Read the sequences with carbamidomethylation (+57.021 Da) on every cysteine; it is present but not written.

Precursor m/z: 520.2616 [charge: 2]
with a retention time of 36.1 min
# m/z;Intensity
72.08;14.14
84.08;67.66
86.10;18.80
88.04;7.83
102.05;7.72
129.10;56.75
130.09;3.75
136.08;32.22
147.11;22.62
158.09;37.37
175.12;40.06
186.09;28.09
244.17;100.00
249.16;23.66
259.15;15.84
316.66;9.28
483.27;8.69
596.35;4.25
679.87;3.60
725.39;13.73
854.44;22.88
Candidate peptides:
  NAEELAAGHK | near certain
Calculated monoisotopic mass: 1038.5094 Da | Error: -0.7 ppm | Backbone bonds with an ion: 5 of 9 | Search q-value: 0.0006 | Precursor neutral mass: 1038.509 Da | Stretches of unproven order: N1-A2, A6-H9
Ion assignments:
- 84.08: Imm-K-NH3
- 86.10: Imm-L/I
- 102.05: Imm-E
- 129.10: y1-H2O+
- 130.09: y1-NH3+
- 147.11: y1+
- 158.09: a2+
- 186.09: b2+
- 483.27: y5+
- 596.35: y6+
- 725.39: y7+
- 854.44: y8+

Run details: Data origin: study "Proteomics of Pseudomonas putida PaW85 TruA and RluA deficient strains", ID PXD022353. Source organism: Pseudomonas putida KT2440. Experimental condition: strain: PaW85 (KT2440 isogenic); material: whole cells; genotype: truA deletion; medium: M9 glucose + casamino acids; time: mid-log phase. Peptides were produced with trypsin as the protease. The spectra were recorded on LTQ Orbitrap XL.